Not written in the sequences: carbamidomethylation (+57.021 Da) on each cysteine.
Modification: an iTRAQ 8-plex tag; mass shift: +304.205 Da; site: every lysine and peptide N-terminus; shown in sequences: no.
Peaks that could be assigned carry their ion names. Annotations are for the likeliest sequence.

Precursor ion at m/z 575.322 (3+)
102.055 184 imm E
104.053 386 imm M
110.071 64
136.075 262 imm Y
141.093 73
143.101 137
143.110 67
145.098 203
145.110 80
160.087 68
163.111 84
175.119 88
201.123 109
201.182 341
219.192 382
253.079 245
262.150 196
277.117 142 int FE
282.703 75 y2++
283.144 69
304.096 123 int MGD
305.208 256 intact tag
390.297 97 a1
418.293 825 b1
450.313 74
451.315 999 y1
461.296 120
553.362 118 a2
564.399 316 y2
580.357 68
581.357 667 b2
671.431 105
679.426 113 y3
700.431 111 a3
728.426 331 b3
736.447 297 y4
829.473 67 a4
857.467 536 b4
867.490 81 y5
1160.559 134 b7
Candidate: LYFEMGDLK
ID confidence: 99%
PTMs: only the fixed ones
Chemical formula: C66[13C]14H126N16[15N]2O21S
From protein: Putative tetratricopeptide repeat protein 37 isoform X1 (C7M84_000565, A0A423TW73)
Taxon: Penaeus vannamei
Observed mass: 1722.944 Da
Stretches of unproven order: none

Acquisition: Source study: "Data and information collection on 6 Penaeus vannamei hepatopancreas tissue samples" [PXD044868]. Source species: Penaeus vannamei. Cleaved with trypsin. Measurements were performed with Q Exactive HF as the instrument.